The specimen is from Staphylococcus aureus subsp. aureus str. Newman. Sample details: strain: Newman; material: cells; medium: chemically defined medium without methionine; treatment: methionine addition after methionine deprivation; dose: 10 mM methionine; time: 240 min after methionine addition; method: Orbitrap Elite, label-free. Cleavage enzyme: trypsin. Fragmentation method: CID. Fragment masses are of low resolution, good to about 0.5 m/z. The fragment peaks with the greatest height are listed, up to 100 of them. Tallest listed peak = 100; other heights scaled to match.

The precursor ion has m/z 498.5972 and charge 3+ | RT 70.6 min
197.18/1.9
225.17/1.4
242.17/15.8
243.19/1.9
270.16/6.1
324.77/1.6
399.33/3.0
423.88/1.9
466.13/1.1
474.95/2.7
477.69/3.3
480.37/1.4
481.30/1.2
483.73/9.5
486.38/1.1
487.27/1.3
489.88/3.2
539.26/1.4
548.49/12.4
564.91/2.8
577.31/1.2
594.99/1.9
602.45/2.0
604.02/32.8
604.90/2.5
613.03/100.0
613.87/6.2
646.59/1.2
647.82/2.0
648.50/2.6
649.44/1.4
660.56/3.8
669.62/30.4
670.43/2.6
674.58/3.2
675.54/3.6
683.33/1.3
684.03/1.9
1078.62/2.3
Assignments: y5 (648.50); y7(2+) (474.95); y8(2+) (548.49); y9(2+) (613.03); y10(2+) (669.62); b2 (270.16); b3 (399.33); b10(2+) (674.58); y8-17 (1078.62); y9-18(2+) (604.02); y10-18(2+) (660.56); a2 (242.17); y5 13C (649.44)
Leading candidate: [Carbamidomethyl]-VLEFYHPEFKK (confidence 80%); else another sequence or form (confidence 20%)
Precursor neutral mass: 1492.770 Da